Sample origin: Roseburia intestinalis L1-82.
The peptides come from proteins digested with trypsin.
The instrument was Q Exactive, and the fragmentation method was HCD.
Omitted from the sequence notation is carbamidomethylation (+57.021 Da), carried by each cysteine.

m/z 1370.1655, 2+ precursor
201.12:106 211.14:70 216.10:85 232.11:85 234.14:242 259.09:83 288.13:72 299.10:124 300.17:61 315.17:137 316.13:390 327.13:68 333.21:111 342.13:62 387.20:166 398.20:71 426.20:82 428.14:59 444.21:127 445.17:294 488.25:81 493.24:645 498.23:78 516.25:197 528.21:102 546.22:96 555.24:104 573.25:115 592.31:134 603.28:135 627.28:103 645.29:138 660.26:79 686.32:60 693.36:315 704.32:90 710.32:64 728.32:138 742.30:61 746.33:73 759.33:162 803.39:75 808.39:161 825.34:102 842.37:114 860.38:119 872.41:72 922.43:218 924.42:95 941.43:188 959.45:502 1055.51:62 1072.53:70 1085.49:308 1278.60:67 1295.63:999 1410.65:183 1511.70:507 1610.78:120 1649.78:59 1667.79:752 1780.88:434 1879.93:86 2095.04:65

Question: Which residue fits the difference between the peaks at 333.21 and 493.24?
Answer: The distance between the peaks is 160.03, which fits the residue mass of cysteine (C) with carbamidomethylation, 160.03.

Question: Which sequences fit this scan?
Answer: SIWEETNVIGVTDPIYNDTVCVSK - 0.99

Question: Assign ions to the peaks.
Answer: y11 = 1295.63; y15 = 1667.79; y4 = 493.24; y13 = 1511.70; b8 = 959.45; y16 = 1780.88; internal WE = 316.13; y6 = 693.36; y9 = 1085.49; internal WEE = 445.17; y2 = 234.14; y8 = 922.43; b4 = 516.25; b8-H2O = 941.43; y12 = 1410.65; b3 = 387.20; y7 = 808.39; b5 = 645.29; b6-H2O = 728.32; internal TNV = 315.17; internal PIYND = 603.28; y5 = 592.31; internal ETNV = 444.21; y14 = 1610.78; b7 = 860.38; b7-H2O = 842.37; y3 = 333.21; b2 = 201.12; b5-H2O = 627.28; internal WEET = 546.22; internal PIYNDT = 704.32; internal TN = 216.10; internal EE = 259.09; a4 = 488.25; b4-H2O = 498.23; b6 = 746.33; internal WE-CO = 288.13; internal PI = 211.14; b9 = 1072.53; y11-NH3 = 1278.60; y19 = 2095.04; b9-NH3 = 1055.51; internal IW = 300.17; y15-H2O = 1649.78

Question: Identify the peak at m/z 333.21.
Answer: The peak at m/z 333.21 is y3: the last 3 residues (VSK), charge 1+.

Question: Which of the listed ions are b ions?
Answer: b2, b3, b4, b5, b6, b7, b8 and b9.

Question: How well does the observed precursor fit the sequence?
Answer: That is an error of +2.0 ppm, since the calculated m/z is 1370.1627.

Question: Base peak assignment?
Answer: The peak at m/z 1295.63 comes from y11, that is, the last 11 residues (PIYNDTVCVSK), charge 1+.